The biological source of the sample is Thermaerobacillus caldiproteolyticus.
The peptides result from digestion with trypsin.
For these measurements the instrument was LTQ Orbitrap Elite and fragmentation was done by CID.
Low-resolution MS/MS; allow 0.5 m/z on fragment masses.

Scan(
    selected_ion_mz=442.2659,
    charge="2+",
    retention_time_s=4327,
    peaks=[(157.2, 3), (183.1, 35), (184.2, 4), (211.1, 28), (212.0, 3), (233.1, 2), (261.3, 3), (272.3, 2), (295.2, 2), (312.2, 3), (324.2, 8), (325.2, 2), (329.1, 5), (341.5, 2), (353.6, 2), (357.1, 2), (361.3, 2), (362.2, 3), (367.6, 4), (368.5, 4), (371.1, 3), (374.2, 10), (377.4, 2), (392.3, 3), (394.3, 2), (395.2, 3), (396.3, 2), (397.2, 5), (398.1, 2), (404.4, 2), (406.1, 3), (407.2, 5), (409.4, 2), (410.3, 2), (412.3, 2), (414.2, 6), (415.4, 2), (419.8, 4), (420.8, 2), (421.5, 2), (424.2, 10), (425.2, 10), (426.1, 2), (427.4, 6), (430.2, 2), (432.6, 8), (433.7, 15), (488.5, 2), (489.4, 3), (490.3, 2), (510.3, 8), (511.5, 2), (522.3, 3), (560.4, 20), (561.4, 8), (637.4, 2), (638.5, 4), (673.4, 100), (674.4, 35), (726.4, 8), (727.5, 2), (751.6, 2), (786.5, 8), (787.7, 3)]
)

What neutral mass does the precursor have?
Result 882.517 Da; calc: (m/z − 1.00728) × 2.

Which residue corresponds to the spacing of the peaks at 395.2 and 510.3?
The spacing comes out at 115.1. That corresponds to aspartate (D), residue mass 115.0.

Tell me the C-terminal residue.
K = lysine.

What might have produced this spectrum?
PIIADGGIK - 0.99

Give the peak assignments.
374.2 = y4+, 560.4 = y6+, 673.4 = y7+, 786.5 = y8+, 211.1 = b2+, 324.2 = b3+, 395.2 = b4+, 510.3 = b5+, 183.1 = a2+, 511.5 = b5+ isotope, 561.4 = y6+ isotope, 674.4 = y7+ isotope

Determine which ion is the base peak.
m/z 673.4 is labelled y7+, which refers to the last 7 residues (IADGGIK), charge 1+.

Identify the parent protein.
Inosine-5'-monophosphate dehydrogenase (guaB, A0A7V9ZA86), residues 337 to 345.